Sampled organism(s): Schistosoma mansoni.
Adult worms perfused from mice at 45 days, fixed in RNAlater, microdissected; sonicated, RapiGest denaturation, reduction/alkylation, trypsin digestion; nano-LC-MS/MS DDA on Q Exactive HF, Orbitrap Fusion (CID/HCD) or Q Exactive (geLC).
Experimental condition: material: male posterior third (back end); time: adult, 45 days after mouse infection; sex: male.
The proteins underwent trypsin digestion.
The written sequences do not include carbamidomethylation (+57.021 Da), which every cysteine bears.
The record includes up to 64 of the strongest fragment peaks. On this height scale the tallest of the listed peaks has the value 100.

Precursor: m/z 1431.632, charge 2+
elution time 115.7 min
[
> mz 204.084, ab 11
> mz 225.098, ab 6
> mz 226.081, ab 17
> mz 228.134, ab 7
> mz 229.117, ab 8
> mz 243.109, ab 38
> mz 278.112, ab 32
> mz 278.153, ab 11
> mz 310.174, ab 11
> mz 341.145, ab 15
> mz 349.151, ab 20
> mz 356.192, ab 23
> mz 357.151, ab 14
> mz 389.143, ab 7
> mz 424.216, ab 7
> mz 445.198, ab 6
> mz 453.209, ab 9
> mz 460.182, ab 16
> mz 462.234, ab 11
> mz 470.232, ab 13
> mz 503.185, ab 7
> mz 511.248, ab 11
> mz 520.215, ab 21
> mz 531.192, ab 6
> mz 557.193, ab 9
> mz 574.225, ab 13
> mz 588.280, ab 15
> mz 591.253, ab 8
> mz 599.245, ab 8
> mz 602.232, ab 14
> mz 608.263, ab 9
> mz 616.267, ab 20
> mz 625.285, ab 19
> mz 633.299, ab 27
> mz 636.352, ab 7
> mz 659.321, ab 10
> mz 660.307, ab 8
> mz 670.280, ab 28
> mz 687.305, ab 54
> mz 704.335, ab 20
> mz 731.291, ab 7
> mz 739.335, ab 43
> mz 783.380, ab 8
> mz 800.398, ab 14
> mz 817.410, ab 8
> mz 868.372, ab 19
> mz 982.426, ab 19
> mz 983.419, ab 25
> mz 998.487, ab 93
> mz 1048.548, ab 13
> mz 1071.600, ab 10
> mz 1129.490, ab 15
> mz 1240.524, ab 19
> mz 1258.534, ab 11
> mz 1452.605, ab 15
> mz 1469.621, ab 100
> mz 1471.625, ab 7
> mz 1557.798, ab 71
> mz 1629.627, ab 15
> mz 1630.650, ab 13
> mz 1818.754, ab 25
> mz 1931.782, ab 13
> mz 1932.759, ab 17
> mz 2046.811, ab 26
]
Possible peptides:
* LNQNYAIIDSTCPDQFNENNSNYK	99%
Modified residues: only the fixed ones; Molecular formula: C121H180N34O45S; Theoretical neutral mass: 2861.2563 Da; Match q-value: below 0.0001; Protein match: Putative tetraspanin-CD63 receptor (A0A3Q0KN99); Location: 210-233; Precursor neutral mass: 2861.249 Da; Order not shown by the fragments: L1-N2, D9-C12, P13-Q15, Y23-K24
Fragment annotation: y2 310.174; y3 424.216; y4 511.248; y5 625.285; y6 739.335; y7 868.372; y8 982.426; y9 1129.490; y12 1469.621; y16 1932.759; b2 228.134; b3 356.192; b4 470.232; b5 633.299; b6 704.335; b7 817.410; y5-NH3 608.263; y10-NH3 1240.524; y12-NH3 1452.605; b4-NH3 453.209; b5-NH3 616.267; b6-NH3 687.305; b7-NH3 800.398; internal ID 229.117; internal NQ 243.109; internal NY 278.112; internal PDQ 341.145; internal NYA 349.151; internal NQN 357.151; internal NYAI 462.234; internal NQNY 520.215; internal PDQFNE 731.291